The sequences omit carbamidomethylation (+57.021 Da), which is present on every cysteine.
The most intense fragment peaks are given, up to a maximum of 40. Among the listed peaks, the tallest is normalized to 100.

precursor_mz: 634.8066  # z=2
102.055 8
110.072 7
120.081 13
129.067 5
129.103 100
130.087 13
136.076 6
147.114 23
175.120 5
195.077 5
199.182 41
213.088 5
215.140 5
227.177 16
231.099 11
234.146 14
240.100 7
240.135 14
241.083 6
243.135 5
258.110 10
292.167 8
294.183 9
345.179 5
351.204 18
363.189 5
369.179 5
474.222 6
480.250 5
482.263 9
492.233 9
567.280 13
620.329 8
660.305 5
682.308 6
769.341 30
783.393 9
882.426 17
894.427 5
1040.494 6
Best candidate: EEKISDSEGFK [almost certain]
Elemental formula: C54H85N13O22
Precursor mass error: +4.3 ppm
Share of listed intensity explained: 58%
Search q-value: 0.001
From protein: Splicing factor, proline- and glutamine-rich (SFPQ, P23246)
Residues: 269-279
Protein's organism: Homo sapiens
Termini: one end was not made by the enzyme
Annotated peaks: {"147.114": "y1", "294.183": "y2", "351.204": "y3", "480.250": "y4", "567.280": "y5", "682.308": "y6", "769.341": "y7", "882.426": "y8", "129.103": "y1-H2O", "130.087": "y1-NH3", "241.083": "b2-H2O", "369.179": "b3-H2O", "482.263": "b4-H2O", "102.055": "a1", "231.099": "a2", "120.081": "Imm-F"}

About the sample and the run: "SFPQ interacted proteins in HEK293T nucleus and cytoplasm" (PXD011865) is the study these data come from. The origin of the sample is Homo sapiens. Conditions of this sample: strain: HEK293T; material: nuclear fraction; extract: anti-SFPQ immunoprecipitation. The digestion used trypsin. Precursors were fragmented using HCD; instrument: LTQ Orbitrap Elite.